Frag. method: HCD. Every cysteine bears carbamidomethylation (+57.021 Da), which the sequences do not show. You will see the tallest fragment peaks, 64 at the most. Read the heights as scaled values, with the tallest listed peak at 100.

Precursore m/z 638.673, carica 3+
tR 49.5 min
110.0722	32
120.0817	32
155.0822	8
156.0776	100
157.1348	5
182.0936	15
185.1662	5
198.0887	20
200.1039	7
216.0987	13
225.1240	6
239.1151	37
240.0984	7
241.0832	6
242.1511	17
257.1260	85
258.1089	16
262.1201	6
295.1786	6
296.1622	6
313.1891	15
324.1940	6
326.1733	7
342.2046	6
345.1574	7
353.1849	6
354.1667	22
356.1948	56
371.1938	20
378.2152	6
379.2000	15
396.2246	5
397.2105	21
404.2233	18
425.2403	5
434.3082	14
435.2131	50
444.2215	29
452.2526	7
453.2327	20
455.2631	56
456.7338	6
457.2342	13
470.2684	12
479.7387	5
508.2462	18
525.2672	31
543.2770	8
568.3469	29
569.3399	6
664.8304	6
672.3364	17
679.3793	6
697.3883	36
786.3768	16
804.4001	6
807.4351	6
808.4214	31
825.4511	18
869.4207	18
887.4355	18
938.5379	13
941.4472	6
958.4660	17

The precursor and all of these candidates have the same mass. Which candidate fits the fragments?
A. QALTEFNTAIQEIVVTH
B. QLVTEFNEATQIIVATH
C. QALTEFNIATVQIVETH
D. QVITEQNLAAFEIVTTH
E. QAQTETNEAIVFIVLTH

A, peptide QALTEFNTAIQEIVVTH. The counts of b and y ions that match are 12 for A, 3 for B, 7 for C, 3 for D and 3 for E.

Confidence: 99%
Identified fragments: 110.0722: H immonium, 120.0817: F immonium, 156.0776: y1, 182.0936: b2-18, 198.0887: int. NT-18, 200.1039: b2, 216.0987: int. NT, 239.1151: y2-18, 240.0984: int. QE-18, 242.1511: int. IQ, 257.1260: y2, 258.1089: int. QE, 262.1201: int. FN, 295.1786: b3-18, 296.1622: b3-17, 313.1891: b3, 324.1940: int. EIV-18, 342.2046: int. EIV, 353.1849: int. IQE-18, 356.1948: y3, 371.1938: int. IQE, 396.2246: b4-18, 397.2105: b4-17, 404.2233: y7-18^2, 455.2631: y4, 525.2672: b5-18, 543.2770: b5, 568.3469: y5, 672.3364: b6-18, 679.3793: y6-18, 697.3883: y6, 786.3768: b7-18, 804.4001: b7, 807.4351: y7-18, 808.4214: y7-17, 825.4511: y7, 887.4355: b8-18, 938.5379: y8, 958.4660: b9-18